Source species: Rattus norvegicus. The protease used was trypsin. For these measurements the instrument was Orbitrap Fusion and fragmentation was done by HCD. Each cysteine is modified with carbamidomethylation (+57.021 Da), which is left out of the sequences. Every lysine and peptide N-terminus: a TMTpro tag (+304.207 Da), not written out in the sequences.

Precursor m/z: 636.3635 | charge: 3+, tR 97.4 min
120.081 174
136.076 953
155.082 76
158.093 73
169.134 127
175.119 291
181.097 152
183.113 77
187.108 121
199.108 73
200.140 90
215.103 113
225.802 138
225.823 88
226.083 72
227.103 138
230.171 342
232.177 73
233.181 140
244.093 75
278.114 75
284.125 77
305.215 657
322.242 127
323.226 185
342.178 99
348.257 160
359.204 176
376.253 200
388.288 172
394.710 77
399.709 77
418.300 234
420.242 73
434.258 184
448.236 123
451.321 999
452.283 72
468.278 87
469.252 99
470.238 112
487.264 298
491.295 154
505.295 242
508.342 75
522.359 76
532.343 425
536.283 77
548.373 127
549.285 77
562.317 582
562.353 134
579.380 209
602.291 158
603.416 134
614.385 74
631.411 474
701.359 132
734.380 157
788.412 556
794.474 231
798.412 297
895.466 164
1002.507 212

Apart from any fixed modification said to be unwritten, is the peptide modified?
No modification to report.

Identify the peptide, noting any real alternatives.
AEGPEVDVNLQK (prob. 0.99)

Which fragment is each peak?
284.13 internal EGP | 305.22 intact tag | 348.26 a1 | 376.25 b1 | 451.32 y1 | 505.30 b2 | 562.32 b3 | 562.35 y2-NH3 | 579.38 y2 | 788.41 b5 | 1002.51 b7

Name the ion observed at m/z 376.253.
Assignment for m/z 376.253: b1, i.e. the first residue (A), charge 1+.

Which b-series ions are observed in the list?
b1, b2, b3, b5 and b7.

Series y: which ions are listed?
y1 and y2.